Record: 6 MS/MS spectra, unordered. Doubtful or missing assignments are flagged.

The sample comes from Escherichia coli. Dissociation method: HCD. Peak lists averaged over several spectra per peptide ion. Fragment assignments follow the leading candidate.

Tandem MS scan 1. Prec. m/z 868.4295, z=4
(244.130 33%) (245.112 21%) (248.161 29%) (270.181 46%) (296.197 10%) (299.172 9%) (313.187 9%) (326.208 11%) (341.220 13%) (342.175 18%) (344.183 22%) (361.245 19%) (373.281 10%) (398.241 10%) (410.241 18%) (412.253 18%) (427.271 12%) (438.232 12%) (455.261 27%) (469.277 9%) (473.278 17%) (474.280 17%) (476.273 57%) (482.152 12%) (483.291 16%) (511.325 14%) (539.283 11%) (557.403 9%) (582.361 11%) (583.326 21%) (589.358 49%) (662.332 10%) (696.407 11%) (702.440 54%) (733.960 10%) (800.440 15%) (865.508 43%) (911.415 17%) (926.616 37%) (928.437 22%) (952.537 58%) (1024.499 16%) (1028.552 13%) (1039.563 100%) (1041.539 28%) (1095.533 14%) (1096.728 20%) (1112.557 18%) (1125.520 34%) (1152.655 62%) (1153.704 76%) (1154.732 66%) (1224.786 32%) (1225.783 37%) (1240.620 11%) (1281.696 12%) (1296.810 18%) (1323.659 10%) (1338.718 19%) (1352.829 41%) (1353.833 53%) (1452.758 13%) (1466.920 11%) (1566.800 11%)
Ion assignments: y2 +TK (248.16); y3 +I (361.25); y4 +D (476.27); y5 +I (589.36); y6 +L (702.44); y7 +Y (865.51); y8 +S (952.54); y9 +S (1039.56); y10 +L (1152.66); y11 +E (1281.70); y12 +G (1338.72); y13 +N (1452.76); y14 +N (1566.80); b4 (342.18); b5 +L (455.26); b9 (928.44); b11 +LA (1112.56); b12 +Q (1240.62); b5-NH3 (438.23); b6-NH3 (539.28); b9-NH3 (911.42); b10-NH3 (1024.50); b11-NH3 (1095.53); b13-H2O (1323.66); a5 (427.27); int. LAQ (313.19); int. LNL (341.22); int. GLNL (398.24)
Peptide: GGLNLTNEELAQTFTEWNNGELSSYLIDITK
Certainty: near certain
Not ruled out: none
PTMs: none | Source protein: 6-phosphogluconate dehydrogenase, decarboxylating (gnd, P00350)

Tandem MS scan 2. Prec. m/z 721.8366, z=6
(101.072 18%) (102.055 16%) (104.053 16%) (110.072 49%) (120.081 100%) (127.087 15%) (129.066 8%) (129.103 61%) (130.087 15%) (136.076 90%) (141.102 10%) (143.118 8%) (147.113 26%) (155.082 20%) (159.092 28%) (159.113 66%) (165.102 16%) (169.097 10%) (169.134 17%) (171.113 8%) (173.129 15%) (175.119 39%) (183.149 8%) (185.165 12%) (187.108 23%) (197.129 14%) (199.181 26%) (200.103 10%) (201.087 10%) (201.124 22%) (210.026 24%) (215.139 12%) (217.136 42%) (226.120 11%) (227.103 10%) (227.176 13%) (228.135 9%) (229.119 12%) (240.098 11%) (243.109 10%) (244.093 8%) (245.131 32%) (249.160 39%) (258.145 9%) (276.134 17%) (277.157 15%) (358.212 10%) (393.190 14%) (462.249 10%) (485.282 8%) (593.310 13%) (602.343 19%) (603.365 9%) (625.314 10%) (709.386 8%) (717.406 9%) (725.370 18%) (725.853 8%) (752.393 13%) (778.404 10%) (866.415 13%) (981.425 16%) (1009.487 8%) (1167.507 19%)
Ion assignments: y1 +K (147.11); b2 +FQ (276.13); y1-H2O (129.10); y1-NH3 (130.09); Q immonium (101.07); E immonium (102.06); M immonium (104.05); H immonium (110.07); F immonium (120.08); Y immonium (136.08)
Peptide: FQAAM[Oxidation]LAADDDRHITTEIANATPFYYAEDDHQQYLHK
Certainty: toss-up
Not ruled out: none

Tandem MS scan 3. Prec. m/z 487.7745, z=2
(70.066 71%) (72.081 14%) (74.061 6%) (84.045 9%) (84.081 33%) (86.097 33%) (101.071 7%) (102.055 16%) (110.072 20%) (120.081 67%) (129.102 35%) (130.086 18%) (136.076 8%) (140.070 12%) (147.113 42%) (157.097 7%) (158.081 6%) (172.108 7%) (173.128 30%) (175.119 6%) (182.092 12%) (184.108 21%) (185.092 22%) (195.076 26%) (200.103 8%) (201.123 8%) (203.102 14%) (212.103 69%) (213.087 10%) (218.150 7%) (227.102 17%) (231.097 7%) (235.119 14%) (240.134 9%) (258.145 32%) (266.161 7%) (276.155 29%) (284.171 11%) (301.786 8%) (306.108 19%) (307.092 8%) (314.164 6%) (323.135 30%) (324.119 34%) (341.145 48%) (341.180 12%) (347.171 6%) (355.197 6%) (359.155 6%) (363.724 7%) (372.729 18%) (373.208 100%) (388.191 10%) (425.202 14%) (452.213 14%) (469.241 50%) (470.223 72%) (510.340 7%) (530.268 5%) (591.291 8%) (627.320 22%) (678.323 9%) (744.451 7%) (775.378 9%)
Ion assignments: y1 +K (147.11); y2 +H (284.17); y4 +LI (510.34); y6 +PH (744.45); y6²⁺ (372.73); b2 +ET (231.10); y1-H2O (129.10); y1-NH3 (130.09); y2-H2O (266.16); b2-H2O (213.09); a1 (102.06); a2 (203.10); P immonium (70.07); T immonium (74.06); E-H2O immonium (84.05); K-NH3 immonium (84.08); L/I immonium (86.10); H immonium (110.07)
Peptide: ETPHLIHK
Certainty: near certain
Not ruled out: none
PTMs: none | Source protein: Succinate--CoA ligase [ADP-forming] subunit beta (sucC, P0A836)

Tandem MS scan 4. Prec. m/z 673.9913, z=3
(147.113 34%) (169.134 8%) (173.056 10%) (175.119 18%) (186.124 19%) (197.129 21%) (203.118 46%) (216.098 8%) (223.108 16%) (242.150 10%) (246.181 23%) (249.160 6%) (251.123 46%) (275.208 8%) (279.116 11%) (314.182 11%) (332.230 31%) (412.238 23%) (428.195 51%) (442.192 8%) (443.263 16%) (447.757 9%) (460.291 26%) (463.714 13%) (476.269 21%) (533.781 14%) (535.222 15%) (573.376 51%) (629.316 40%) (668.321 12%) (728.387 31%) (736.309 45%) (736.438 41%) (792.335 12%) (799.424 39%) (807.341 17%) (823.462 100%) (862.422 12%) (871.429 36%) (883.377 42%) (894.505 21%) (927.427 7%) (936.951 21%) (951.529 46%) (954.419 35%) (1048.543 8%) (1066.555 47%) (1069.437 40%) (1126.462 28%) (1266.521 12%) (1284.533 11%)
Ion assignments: y1 +K (147.11); y2 +K (275.21); y3 +G (332.23); y4 +Q (460.29); y5 +L (573.38); y6 +Y (736.44); y7 +S (823.46); y7²⁺ (412.24); y8 +A (894.51); y8²⁺ (447.76); y9 +G (951.53); y9²⁺ (476.27); y10 +D (1066.56); y10²⁺ (533.78); y16²⁺ (871.43); y17²⁺ +M (936.95); b2 +FM (279.12); b6 (736.31); b7 +F (883.38); b7²⁺ (442.19); b8 +A (954.42); b9 +D (1069.44); b9²⁺ (535.22); b10 +G (1126.46); b12 +AS (1284.53); y4-NH3 (443.26); y10-H2O (1048.54); y16-H2O²⁺ (862.42); b12-H2O (1266.52); a2 (251.12); precursor-NH3³⁺ (668.32); int. DG (173.06); int. GK (186.12); int. GAS (216.10); int. LQ (242.15); int. QGK (314.18)
Peptide: FMGRDEFADGASYLQGKK
Certainty: near certain
Not ruled out: none
PTMs: none | Source protein: Ketol-acid reductoisomerase (NADP(+)) (ilvC, P05793)

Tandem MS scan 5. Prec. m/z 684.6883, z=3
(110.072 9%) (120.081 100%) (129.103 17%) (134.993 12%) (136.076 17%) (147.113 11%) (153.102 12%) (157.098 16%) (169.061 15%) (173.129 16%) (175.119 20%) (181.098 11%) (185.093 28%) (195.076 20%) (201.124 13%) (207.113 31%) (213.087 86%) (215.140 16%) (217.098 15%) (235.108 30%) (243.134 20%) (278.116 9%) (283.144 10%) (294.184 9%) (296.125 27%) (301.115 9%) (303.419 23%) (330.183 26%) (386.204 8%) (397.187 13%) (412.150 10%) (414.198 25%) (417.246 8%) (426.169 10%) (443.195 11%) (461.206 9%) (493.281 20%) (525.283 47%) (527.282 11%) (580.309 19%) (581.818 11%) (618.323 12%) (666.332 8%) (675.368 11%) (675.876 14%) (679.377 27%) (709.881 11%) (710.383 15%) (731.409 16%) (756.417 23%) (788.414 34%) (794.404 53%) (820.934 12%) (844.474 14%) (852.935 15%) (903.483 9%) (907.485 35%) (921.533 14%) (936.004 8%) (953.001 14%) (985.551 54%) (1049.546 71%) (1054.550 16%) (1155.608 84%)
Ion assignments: y1 +R (175.12); y8 (1049.55); y8²⁺ (525.28); y9²⁺ +I (581.82); y12²⁺ +DAL (731.41); y14²⁺ +GG (788.41); y15²⁺ +E (852.94); y17²⁺ +SL (953.00); b2 +FS (235.11); y5-NH3 (675.37); y8-CH4SO (985.55); y8-CH4SO²⁺ (493.28); y14-CH4SO²⁺ (756.42); y15-CH4SO²⁺ (820.93); b2-H2O (217.10); b3-H2O (330.18); a2 (207.11); int. GGDA (301.12); F immonium (120.08)
Peptide: FSLEGGDALIPM[Oxidation]LKEM[Oxidation]IR
Certainty: very likely
Not ruled out: none
PTMs: oxidation on M12 and oxidation on M16 | Source protein: 2-oxoglutarate dehydrogenase E1 component (sucA, P0AFG3)

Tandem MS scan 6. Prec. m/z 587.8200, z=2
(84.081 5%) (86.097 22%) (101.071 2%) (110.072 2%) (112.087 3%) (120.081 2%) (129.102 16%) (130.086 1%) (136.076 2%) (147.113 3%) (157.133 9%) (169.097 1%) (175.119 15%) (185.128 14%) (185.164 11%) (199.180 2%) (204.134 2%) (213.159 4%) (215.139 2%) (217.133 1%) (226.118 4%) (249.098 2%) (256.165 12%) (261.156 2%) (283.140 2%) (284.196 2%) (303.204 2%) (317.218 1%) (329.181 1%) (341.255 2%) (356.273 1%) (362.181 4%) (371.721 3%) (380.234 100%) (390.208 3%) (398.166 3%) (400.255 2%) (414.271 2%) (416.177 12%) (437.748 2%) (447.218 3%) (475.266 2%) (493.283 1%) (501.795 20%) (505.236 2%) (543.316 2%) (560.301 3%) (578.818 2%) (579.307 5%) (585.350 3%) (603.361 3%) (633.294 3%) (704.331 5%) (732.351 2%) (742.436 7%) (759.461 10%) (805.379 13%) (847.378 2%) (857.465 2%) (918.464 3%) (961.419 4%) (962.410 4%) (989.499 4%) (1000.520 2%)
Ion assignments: y1 +R (175.12); y6 (759.46); y6²⁺ (380.23); y7²⁺ +D (437.75); y8²⁺ +K (501.80); b4 (416.18); b9 (1000.52); y6-NH3 (742.44); y6-NH3²⁺ (371.72); y7-NH3 (857.47); y8-NH3²⁺ (493.28); b3-H2O (283.14); b4-H2O (398.17); precursor-H2O²⁺ (578.82); precursor-NH3²⁺ (579.31); int. AL-CO (157.13); int. AL (185.13); int. PFALR (585.35); K-NH3 immonium (84.08); L/I immonium (86.10); R-NH3 immonium (112.09); F immonium (120.08)
Peptide: GDKDPFALRR
Certainty: very likely
Not ruled out: none
PTMs: none | Source protein: Glycine--tRNA ligase beta subunit (glyS, P00961)